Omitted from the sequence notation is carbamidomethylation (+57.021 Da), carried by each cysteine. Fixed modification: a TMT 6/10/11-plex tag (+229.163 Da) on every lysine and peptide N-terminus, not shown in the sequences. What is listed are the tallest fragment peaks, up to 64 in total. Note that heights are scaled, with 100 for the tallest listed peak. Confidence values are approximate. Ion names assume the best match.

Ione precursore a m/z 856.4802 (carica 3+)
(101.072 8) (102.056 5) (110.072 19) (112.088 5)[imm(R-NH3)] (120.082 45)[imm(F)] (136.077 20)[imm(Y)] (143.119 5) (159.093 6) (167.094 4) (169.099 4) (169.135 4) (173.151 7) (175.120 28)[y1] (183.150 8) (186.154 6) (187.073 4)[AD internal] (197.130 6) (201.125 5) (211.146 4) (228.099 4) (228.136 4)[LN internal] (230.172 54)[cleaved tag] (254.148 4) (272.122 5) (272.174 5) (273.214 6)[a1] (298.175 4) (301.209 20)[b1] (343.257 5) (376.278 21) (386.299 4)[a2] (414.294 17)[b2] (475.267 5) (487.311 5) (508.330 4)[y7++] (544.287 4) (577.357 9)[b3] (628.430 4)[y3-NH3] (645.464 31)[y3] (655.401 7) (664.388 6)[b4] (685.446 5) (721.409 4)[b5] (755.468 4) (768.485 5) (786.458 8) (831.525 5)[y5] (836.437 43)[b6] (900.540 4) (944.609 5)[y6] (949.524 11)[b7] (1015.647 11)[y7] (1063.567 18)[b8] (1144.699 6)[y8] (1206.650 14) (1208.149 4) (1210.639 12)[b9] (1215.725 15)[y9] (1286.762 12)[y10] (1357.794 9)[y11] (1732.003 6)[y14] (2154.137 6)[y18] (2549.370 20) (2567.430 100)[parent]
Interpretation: AIYSGDLNFAAAQ[+0.9840]ALADKLR
ID confidence: 99%
Mods: deamidation on Q13
Mass error: +1.0 ppm
Matched intensity: 70%
Bond coverage: 17 of 19
From protein: 1-(5-phosphoribosyl)-5-[(5-phosphoribosylamino)methylideneamino] imidazole-4-carboxamide isomerase (hisA, Q0K692)
Residues whose order the peaks leave open: A16-D17, K18-L19

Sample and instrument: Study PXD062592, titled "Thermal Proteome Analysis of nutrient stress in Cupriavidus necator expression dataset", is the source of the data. The sample under study is from Cupriavidus necator H16. Sample conditions: strain: H16; material: cells. Protein cleavage by trypsin. Mass spectrometer: Q Exactive. The peak lists were processed by MaxQuant, which moves fragments of known charge to their 1+ m/z.